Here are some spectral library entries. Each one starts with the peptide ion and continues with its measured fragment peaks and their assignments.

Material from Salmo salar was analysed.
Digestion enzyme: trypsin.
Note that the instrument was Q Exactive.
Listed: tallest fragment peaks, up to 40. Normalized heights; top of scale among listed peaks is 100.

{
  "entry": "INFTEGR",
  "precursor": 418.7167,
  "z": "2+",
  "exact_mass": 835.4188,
  "productMz": [175.119,183.113,215.139,228.134,232.140,244.165,288.202,294.181,334.198,352.133,361.184,379.209,401.715,448.254,462.231,467.223,494.236,530.330,591.288,592.284,595.292,609.299,642.335,660.334,696.094,706.316,716.922,723.341],
  "rel": [44,29,28,33,62,60,23,11,9,10,31,12,9,10,60,4,12,37,5,9,12,100,7,13,3,62,3,96],
  "label": ["y(1)","","","b(2)","y(2)","","","","","","y(3)","","","","y(4)","","","","y(5)-H2O","","","y(5)","","","","y(6)-NH3","","y(6)"]
}
ID confidence: 99%

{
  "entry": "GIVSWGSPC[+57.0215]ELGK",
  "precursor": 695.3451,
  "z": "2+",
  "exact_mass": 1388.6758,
  "productMz": [159.092,171.113,187.108,204.134,246.123,258.090,270.181,274.118,313.129,317.217,357.214,387.133,411.237,418.240,426.214,446.262,500.217,531.188,555.303,606.294,626.254,642.330,684.353,703.344,755.416,767.387,785.396,790.374,829.385,847.397,868.500,904.464,925.519,932.468,1024.583,1032.524,1033.478,1060.526,1120.508,1216.609],
  "rel": [29,63,19,22,18,19,21,14,12,21,10,42,7,12,9,13,30,10,11,9,10,30,14,96,31,16,30,30,17,100,9,10,46,19,17,10,32,21,42,10],
  "label": ["immonium W","b(2)","y(2)-NH3","y(2)","internal SW-CO","internal PC[+57.0215]","b(3)","internal SW","","y(3)","b(4)","internal PC[+57.0215]E","","","","y(4)","internal PC[+57.0215]EL","","","y(5)","","","","y(6)","","","","y(7)","y(8)-H2O","y(8)","","","","","","","y(9)","","y(10)",""]
}
ID confidence: 99%

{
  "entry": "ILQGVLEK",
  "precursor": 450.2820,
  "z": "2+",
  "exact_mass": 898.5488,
  "productMz": [199.180,227.175,243.133,258.144,276.155,285.156,328.192,353.218,380.230,381.211,389.239,398.240,454.263,488.309,499.290,509.272,527.281,545.329,564.244,595.754,638.350,655.374,656.363,663.309,673.388,732.383,751.430,759.993,786.473],
  "rel": [100,23,18,28,34,41,12,25,10,18,42,13,2,10,3,10,11,53,9,2,6,31,84,7,38,2,2,2,39],
  "label": ["a(2)","b(2)","internal LE","y(2)-H2O","y(2)","internal QGV","y(6)-H2O^2+","","","","y(3)","internal LQGV","","y(4)","","","","y(5)","","","","y(6)-H2O","y(6)-NH3","","y(6)","","","","y(7)"]
}
ID confidence: 99%

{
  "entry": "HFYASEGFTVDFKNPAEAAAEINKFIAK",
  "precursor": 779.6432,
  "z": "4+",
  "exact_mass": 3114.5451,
  "productMz": [173.129,199.180,218.150,226.118,227.175,253.093,257.140,282.114,285.134,298.140,430.188,519.232,534.291,663.333,674.326,720.443,735.307,792.329,810.399,815.389,822.374,833.531,909.460,915.467,939.398,962.574,1022.432,1030.492,1033.605,1036.574,1040.442,1045.610,1104.646,1175.681,1217.538,1218.552,1254.538,1331.633,1401.622,1472.799],
  "rel": [29,97,34,25,81,24,62,25,100,22,35,28,25,22,24,31,26,64,57,39,43,33,21,27,41,35,31,35,42,22,23,21,28,25,26,81,29,62,23,28],
  "label": ["","","y(2)","","","","a(2)","","b(2)","internal PAE","b(3)-H2O","b(4)","","","","y(6)","b(6)","b(7)","","","b(14)^2+","y(7)","","","b(8)","y(8)","b(9)-H2O","","y(9)","","b(9)","","y(10)","y(11)","","","b(11)","","b(12)","y(14)"]
}
ID confidence: 99%

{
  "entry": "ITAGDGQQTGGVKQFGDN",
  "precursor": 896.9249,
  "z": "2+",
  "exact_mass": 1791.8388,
  "productMz": [187.144,197.128,215.138,230.077,248.087,268.166,318.141,320.126,340.124,345.139,381.816,396.887,429.169,452.174,477.169,497.237,576.276,580.234,617.336,624.312,641.255,651.351,691.303,708.327,723.937,733.748,753.333,789.388,833.393,859.431,904.400,921.452,1005.456,1013.440,1022.481,1133.519,1335.606,1507.682,1561.702],
  "rel": [77,100,40,19,55,47,14,18,19,43,12,10,20,45,15,14,38,15,16,16,16,15,23,93,65,15,19,17,17,17,17,90,19,14,46,54,23,19,17],
  "label": ["a(2)","b(2)-H2O","b(2)","y(2)-H2O","y(2)","b(3)-H2O","","","","internal TAGD","","","internal DGQQ","y(4)","","b(6)-H2O","","y(5)","","","","","y(6)-NH3","y(6)","","","","y(7)-H2O","","","y(9)-NH3","y(9)","y(10)-NH3","","y(10)","y(11)-NH3","y(13)","y(15)","y(16)-NH3"]
}
ID confidence: 99%